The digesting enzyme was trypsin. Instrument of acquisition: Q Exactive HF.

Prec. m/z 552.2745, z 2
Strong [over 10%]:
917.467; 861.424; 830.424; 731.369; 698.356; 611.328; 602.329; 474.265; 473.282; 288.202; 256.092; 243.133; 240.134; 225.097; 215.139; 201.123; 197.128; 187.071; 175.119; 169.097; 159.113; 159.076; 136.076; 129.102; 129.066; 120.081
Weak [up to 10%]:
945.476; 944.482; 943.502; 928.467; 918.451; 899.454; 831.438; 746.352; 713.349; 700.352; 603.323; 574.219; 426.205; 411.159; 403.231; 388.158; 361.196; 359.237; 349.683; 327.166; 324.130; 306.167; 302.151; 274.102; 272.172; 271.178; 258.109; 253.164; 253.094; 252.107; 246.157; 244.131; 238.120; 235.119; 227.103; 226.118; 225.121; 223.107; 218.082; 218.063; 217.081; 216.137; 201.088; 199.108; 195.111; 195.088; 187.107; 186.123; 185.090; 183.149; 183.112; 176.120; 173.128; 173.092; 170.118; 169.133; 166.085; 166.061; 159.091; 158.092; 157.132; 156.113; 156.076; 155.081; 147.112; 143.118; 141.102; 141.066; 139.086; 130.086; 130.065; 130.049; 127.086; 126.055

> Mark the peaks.
y1 +R 175.119 | y2 +I 288.202 | y3 +D 403.231 | y4 +A 474.265 | y5 +H 611.328 | y5^2+ 306.167 | y6 +S 698.356 | y6^2+ 349.683 | y7 +Y 861.424 | b2 +EI 243.133 | y1-NH3 158.092 | y2-NH3 271.178 | b2-H2O 225.121 | a2 215.139 | internal HAD 324.130 | immonium Y 136.076 | y1 13C 176.120

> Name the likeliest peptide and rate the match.
EIYSHADIR (confidence 90%)

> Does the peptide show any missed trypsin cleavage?
None were missed.